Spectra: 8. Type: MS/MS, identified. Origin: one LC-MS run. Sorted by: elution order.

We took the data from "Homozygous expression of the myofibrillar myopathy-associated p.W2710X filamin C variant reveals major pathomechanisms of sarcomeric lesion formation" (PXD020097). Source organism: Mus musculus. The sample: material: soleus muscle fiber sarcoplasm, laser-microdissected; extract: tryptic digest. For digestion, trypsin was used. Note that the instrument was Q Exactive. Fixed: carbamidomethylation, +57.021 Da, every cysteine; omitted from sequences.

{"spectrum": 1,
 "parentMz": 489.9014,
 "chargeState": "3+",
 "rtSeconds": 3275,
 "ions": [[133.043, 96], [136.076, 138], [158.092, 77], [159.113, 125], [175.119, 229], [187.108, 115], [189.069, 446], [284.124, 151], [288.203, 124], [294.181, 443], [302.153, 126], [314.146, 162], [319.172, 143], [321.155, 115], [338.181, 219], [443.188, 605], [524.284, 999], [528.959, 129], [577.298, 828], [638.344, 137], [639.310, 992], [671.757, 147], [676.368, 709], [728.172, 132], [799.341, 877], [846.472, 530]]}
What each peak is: 133.043: imm C(cam), 136.076: imm Y, 158.092: a2, 159.113: internal-SV-CO, 175.119: y1, 187.108: internal-SV, 314.146: b3, 321.155: y2-NH3, 338.181: y2, 443.188: b4, 524.284: y4, 639.310: y5, 799.341: y6
Rank 1: NAQEILCDSVYR
Confidence: 0.99
Other candidates: nothing close

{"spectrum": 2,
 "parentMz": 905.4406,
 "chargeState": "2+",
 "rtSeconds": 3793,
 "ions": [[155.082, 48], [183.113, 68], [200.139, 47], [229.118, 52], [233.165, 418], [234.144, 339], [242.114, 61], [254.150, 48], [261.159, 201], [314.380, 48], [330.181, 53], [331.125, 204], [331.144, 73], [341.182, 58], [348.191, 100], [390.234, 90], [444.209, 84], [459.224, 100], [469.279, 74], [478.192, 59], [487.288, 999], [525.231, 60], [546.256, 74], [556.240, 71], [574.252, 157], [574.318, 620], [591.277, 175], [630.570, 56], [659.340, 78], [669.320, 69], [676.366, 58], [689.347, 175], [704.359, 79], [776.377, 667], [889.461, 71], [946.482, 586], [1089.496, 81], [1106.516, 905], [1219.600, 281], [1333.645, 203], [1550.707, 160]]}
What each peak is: 155.082: internal-PG, 233.165: a2, 234.144: y2, 242.114: internal-SPG, 254.150: internal-PGV, 261.159: b2, 330.181: b3-H2O, 331.125: internal-SEN, 331.144: internal-ICG, 341.182: internal-SPGV, 348.191: b3, 390.234: y4, 444.209: internal-SENI, 459.224: b4-H2O, 469.279: y5-H2O, 478.192: internal-FSEN, 487.288: y5, 574.252: b5-NH3, 574.318: y6, 591.277: b5, 676.366: a6, 689.347: y7, 704.359: b6, 776.377: y8, 889.461: y9, 946.482: y10, 1089.496: y11-NH3, 1106.516: y11, 1219.600: y12, 1333.645: y13
Rank 1: IFSENICGLSDSPGVSK
Confidence: 0.99
Other candidates: nothing close

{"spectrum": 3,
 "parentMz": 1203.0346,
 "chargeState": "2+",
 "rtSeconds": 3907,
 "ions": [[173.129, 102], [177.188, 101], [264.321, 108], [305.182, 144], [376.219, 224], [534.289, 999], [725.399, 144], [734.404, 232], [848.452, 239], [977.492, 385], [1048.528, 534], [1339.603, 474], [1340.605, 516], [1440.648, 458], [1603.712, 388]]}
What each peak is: 305.182: y3, 376.219: y4, 534.289: y6, 734.404: y8, 848.452: y9, 977.492: y10, 1048.528: y11, 1339.603: y13, 1340.605: y13 iso1, 1440.648: y14, 1603.712: y15
Rank 1: VSINDSGEYTCMAENSIGTAASK
Confidence: 0.90
Other candidates: nothing close

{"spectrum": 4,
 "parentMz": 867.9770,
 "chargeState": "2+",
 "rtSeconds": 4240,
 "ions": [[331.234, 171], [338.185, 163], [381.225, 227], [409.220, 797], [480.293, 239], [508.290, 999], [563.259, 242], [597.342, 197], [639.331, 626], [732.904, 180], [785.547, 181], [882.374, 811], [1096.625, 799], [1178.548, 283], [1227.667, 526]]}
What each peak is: 331.234: y3, 338.185: internal-SIH, 381.225: a4, 409.220: b4, 480.293: a5, 508.290: b5, 639.331: b6, 1096.625: y10, 1178.548: b11, 1227.667: y11
Rank 1: ASIHVMPDTPEILLAK
Confidence: 0.90
Other candidates: nothing close

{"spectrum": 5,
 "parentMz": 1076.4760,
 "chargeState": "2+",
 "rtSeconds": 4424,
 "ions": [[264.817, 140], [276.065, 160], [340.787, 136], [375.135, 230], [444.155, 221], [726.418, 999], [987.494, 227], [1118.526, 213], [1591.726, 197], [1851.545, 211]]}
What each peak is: 276.065: b2, 375.135: b3, 444.155: b4-H2O, 726.418: y7, 987.494: y9, 1118.526: y10, 1591.726: y14
Rank 1: CDVSVGEWTMCTPPTGINK
Confidence: 0.90
Other candidates: nothing close

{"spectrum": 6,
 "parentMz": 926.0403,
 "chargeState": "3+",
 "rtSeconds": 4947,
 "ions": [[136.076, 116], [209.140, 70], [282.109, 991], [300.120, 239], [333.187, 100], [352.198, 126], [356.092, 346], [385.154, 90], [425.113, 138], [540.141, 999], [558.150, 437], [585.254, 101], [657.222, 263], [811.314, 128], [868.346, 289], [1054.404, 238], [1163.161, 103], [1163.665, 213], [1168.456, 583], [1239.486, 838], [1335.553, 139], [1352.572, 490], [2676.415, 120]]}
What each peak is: 136.076: imm Y, 282.109: internal-DPS-H2O, 300.120: internal-DPS, 333.187: y3, 585.254: internal-PSDVGE, 811.314: y7, 868.346: y8, 1054.404: y10, 1168.456: y11, 1239.486: y12, 1335.553: y13-NH3, 1352.572: y13
Rank 1: CDPSDVGEYQCIIANEGGSCACSAR
Confidence: 0.90
Other candidates: nothing close

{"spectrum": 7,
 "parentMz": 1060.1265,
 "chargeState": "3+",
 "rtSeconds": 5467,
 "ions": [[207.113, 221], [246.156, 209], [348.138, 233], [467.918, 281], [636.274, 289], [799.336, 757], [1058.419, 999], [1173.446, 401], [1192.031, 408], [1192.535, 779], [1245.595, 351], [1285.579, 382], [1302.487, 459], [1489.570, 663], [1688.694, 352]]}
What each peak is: 246.156: y2, 348.138: b3-H2O, 636.274: y5, 799.336: y6, 1058.419: y9, 1173.446: y10, 1192.031: y21²⁺, 1192.535: y21²⁺ iso1, 1302.487: y11, 1688.694: y15
Rank 1: MSFEDSVAILEMHSLSVEDSGDYTCEAR
Confidence: 0.90
Other candidates: nothing close

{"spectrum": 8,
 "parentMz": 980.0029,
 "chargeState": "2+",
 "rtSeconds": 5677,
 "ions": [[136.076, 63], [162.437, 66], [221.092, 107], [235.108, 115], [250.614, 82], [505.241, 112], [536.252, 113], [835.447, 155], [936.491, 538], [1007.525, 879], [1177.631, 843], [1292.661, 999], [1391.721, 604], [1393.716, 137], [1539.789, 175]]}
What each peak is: 136.076: imm Y, 221.092: b2, 235.108: internal-SF, 835.447: y7, 936.491: y8, 1007.525: y9, 1177.631: y11, 1292.661: y12, 1391.721: y13
Rank 1: YGISFVDGLATFQISNAR
Confidence: 0.90
Other candidates: nothing close